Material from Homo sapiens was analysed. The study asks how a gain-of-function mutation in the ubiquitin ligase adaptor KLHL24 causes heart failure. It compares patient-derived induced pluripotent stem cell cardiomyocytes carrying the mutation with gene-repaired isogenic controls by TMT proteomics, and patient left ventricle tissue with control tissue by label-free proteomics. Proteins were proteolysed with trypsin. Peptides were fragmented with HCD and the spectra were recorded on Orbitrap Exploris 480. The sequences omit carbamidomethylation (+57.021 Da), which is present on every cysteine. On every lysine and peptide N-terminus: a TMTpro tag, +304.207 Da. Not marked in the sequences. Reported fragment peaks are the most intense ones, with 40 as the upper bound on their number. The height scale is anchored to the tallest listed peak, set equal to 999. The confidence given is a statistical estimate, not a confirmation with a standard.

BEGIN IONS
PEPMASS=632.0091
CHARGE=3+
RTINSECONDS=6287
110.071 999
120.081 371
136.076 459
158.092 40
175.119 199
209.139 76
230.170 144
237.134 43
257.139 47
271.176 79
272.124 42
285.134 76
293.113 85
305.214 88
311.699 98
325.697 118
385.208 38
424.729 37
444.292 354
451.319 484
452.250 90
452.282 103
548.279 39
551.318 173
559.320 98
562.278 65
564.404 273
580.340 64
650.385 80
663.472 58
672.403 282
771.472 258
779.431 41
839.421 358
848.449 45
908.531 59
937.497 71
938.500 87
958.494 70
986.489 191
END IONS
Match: M(ox)VEVDIYESGK
Match probability: 0.85
Competing matches: none in contention
PTMs: oxidation on M1; Chemical formula: C71[13C]14H138N14[15N]4O27S; Theoretical neutral mass: 1893.0051 Da; Cleavages seen: 4 of 10; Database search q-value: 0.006; Protein: Threonylcarbamoyladenosine tRNA methylthiotransferase (CDKAL1, Q5VV42); Order taken from the database: E3-V4, D5-G10
What each peak is:
- 451.319: y1
- 452.250: b1
- 551.318: b2
- 779.431: b4
- 136.076: imm. Y
- 305.214: tag ion